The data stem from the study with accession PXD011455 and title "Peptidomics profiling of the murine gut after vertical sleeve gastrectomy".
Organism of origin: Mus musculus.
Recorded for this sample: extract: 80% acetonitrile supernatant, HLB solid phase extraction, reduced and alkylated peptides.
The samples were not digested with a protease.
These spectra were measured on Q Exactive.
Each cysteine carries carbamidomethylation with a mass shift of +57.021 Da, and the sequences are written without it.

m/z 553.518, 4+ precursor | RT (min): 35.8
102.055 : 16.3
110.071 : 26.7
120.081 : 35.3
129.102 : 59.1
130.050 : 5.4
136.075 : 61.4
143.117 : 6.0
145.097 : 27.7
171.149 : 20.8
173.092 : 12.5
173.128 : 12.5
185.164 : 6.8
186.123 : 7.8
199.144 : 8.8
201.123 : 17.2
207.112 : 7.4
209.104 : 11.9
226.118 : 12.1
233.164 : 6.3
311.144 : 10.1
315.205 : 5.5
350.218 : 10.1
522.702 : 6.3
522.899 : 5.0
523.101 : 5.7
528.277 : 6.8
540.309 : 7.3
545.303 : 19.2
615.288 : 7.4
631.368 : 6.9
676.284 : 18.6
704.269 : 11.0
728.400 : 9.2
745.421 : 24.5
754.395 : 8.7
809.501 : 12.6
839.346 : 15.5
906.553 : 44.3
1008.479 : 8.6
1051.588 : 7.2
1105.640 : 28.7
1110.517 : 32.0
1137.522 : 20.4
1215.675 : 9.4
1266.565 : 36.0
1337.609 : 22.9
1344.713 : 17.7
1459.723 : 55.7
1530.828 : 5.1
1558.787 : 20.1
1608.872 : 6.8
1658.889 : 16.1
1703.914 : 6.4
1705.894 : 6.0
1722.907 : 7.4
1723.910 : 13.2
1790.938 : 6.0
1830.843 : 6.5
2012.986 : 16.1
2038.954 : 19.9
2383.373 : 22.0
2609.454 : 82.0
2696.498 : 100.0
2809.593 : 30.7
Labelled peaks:
102.055	imm. E
110.071	imm. H
136.075	imm. Y
145.097	a2
173.092	b2
226.118	b3-H2O
315.205	internal KVS
528.277	y5-NH3
545.303	y5
676.284	a6
704.269	b6
728.400	y7-NH3
745.421	y7
754.395	y13++
1215.675	y11
1344.713	y12
1830.843	y15
2038.954	y17
Plausible peptides:
1) TAAHCYYEENKVSLGKNNL - 90%
PTMs: only the fixed ones | Molecular formula: C95H147N27O32S | Theoretical neutral mass: 2210.0426 Da | Matched intensity: 26% | Bond coverage: 7 of 18 | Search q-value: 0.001 | Precursor neutral mass: 2210.043 Da | Stretches of unproven order: T1-A2, A3-H4, C5-Y6, E9-V12, S13-L14, G15-L19